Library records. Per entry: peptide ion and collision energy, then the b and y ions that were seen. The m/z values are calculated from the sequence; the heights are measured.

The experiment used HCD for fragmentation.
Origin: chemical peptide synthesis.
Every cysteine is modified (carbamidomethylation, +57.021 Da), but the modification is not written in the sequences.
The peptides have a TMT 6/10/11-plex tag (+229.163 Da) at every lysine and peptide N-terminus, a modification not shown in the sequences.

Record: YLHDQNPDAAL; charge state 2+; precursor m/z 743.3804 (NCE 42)
<pre>
132.102 : 8 (y1)
203.139 : 5 (y2)
393.234 : 62 (b1)
443.735 : 51 (b5^2)
486.256 : 4 (y5)
500.756 : 55 (b6^2)
506.318 : 100 (b2)
549.282 : 15 (b7^2)
606.796 : 18 (b8^2)
643.377 : 34 (b3)
677.833 : 2 (b10^2)
758.403 : 65 (b4)
886.462 : 13 (b5)
1000.505 : 13 (b6)
</pre>

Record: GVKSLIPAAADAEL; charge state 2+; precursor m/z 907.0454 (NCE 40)
<pre>
132.102 : 12 (y1)
261.145 : 4 (y2)
287.192 : 17 (b1)
386.260 : 25 (b2)
577.389 : 29 (b7^2)
612.908 : 100 (b8^2)
648.426 : 38 (b9^2)
683.945 : 12 (b10^2)
741.458 : 67 (b11^2)
743.518 : 38 (b3)
830.550 : 79 (b4)
943.634 : 100 (b5)
1056.718 : 63 (b6)
1224.808 : 4 (b8)
</pre>

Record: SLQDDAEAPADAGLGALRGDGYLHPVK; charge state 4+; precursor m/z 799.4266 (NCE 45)
<pre>
286.702 : 6 (y3^2)
317.202 : 24 (b1)
355.232 : 2 (y4^2)
376.276 : 77 (y1)
430.286 : 29 (b2)
475.344 : 36 (y2)
558.345 : 21 (b3)
572.397 : 100 (y3)
673.372 : 28 (b4)
709.456 : 4 (y4)
788.399 : 80 (b5)
806.462 : 1 (y13^2)
859.436 : 32 (b6)
891.515 : 1 (y15^2)
927.033 : 2 (y16^2)
988.478 : 36 (b7)
1020.065 : 1 (y18^2)
1059.516 : 19 (b8)
1068.592 : 2 (y19^2)
1077.037 : 3 (b20^2)
1105.548 : 2 (b21^2)
1187.080 : 1 (b22^2)
1342.632 : 3 (b11)
</pre>

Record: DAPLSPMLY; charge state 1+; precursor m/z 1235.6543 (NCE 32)
<pre>
295.165 : 4 (y2)
345.197 : 31 (b1)
416.234 : 56 (b2)
513.287 : 23 (b3)
523.258 : 13 (y4)
610.291 : 4 (y5)
626.371 : 61 (b4)
713.403 : 100 (b5)
810.456 : 5 (b6)
820.427 : 9 (y7)
891.464 : 3 (y8)
941.496 : 35 (b7)
1054.580 : 22 (b8)
</pre>

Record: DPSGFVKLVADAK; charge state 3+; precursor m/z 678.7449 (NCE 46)
<pre>
345.197 : 100 (b1)
376.276 : 22 (y1)
442.250 : 2 (b2)
447.313 : 62 (y2)
529.282 : 5 (b3)
562.340 : 10 (y3)
586.303 : 10 (b4)
595.353 : 14 (b7^2)
601.897 : 2 (y7^2)
633.377 : 16 (y4)
651.431 : 2 (y8^2)
651.895 : 5 (b8^2)
701.429 : 3 (b9^2)
732.445 : 12 (y5)
733.372 : 13 (b5)
736.948 : 1 (b10^2)
794.461 : 2 (b11^2)
832.440 : 7 (b6)
845.529 : 18 (y6)
</pre>

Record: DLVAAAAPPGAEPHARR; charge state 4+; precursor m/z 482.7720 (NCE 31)
<pre>
175.119 : 9 (y1)
318.688 : 7 (y5^2)
330.846 : 8 (y9^3)
345.197 : 3 (b1)
363.197 : 37 (y10^3)
447.239 : 9 (y8^2)
458.281 : 14 (b2)
495.765 : 68 (y9^2)
544.291 : 100 (y10^2)
557.350 : 23 (b3)
579.810 : 19 (y11^2)
615.329 : 17 (y12^2)
628.387 : 43 (b4)
636.369 : 6 (y5)
650.847 : 10 (y13^2)
686.366 : 6 (y14^2)
699.424 : 45 (b5)
770.461 : 27 (b6)
841.498 : 14 (b7)
893.470 : 1 (y8)
990.523 : 3 (y9)
</pre>

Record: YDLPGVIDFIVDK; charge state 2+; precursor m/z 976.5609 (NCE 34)
<pre>
376.276 : 68 (y1)
393.234 : 15 (b1)
491.303 : 18 (y2)
508.260 : 100 (b2)
590.371 : 21 (y3)
621.345 : 56 (b3)
703.455 : 8 (y4)
775.419 : 8 (b5)
850.524 : 26 (y5)
874.487 : 18 (b6)
965.551 : 14 (y6)
987.571 : 8 (b7)
1078.635 : 8 (y7)
1102.598 : 23 (b8)
1234.724 : 7 (y9)
1249.667 : 9 (b9)
1331.777 : 48 (y10)
1444.861 : 16 (y11)
1576.846 : 12 (b12)
</pre>

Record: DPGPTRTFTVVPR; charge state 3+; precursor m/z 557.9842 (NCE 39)
<pre>
175.119 : 12 (y1)
272.172 : 11 (y2)
345.197 : 79 (b1)
371.240 : 4 (y3)
427.240 : 3 (b6^2)
442.250 : 1 (b2)
470.309 : 5 (y4)
488.290 : 1 (y8^2)
499.271 : 16 (b3)
551.298 : 2 (b8^2)
571.356 : 9 (y5)
587.341 : 2 (y10^2)
601.822 : 9 (b9^2)
615.851 : 3 (y11^2)
651.356 : 12 (b10^2)
664.378 : 100 (y12^2)
697.372 : 2 (b5)
700.890 : 6 (b11^2)
718.425 : 6 (y6)
819.472 : 6 (y7)
</pre>

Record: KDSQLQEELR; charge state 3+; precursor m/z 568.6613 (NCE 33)
<pre>
175.119 : 30 (y1)
288.203 : 94 (y2)
294.218 : 5 (b1^2)
351.731 : 100 (b2^2)
395.247 : 9 (b3^2)
417.246 : 11 (y3)
459.276 : 22 (b4^2)
515.818 : 23 (b5^2)
546.288 : 4 (y4)
579.848 : 36 (b6^2)
587.428 : 1 (b1)
644.369 : 43 (b7^2)
674.347 : 6 (y5)
702.455 : 1 (b2)
708.890 : 98 (b8^2)
765.432 : 13 (b9^2)
787.431 : 6 (y6)
915.489 : 2 (y7)
917.546 : 1 (b4)
1002.521 : 16 (y8)
1117.548 : 2 (y9)
</pre>

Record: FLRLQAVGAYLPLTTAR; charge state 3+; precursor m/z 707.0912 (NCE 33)
<pre>
175.119 : 41 (y1)
246.156 : 4 (y2)
323.716 : 9 (b3^2)
329.698 : 11 (y6^2)
347.204 : 6 (y3)
377.239 : 8 (b1)
380.258 : 3 (b4^2)
444.287 : 11 (b5^2)
448.251 : 14 (y4)
479.805 : 13 (b6^2)
490.323 : 7 (b2)
529.340 : 9 (b7^2)
557.850 : 23 (b8^2)
561.336 : 12 (y5)
593.369 : 57 (b9^2)
658.388 : 100 (y6)
674.901 : 87 (b10^2)
731.443 : 72 (b11^2)
759.508 : 3 (b4)
771.472 : 17 (y7)
779.969 : 4 (b12^2)
815.475 : 5 (y15^2)
836.511 : 5 (b13^2)
872.017 : 6 (y16^2)
934.536 : 20 (y8)
958.604 : 6 (b6)
973.077 : 5 (b16^2)
1005.573 : 8 (y9)
1062.594 : 46 (y10)
1161.663 : 14 (y11)
1185.731 : 15 (b9)
1232.700 : 8 (y12)
1348.794 : 11 (b10)
1360.758 : 5 (y13)
1461.878 : 11 (b11)
1473.842 : 5 (y14)
</pre>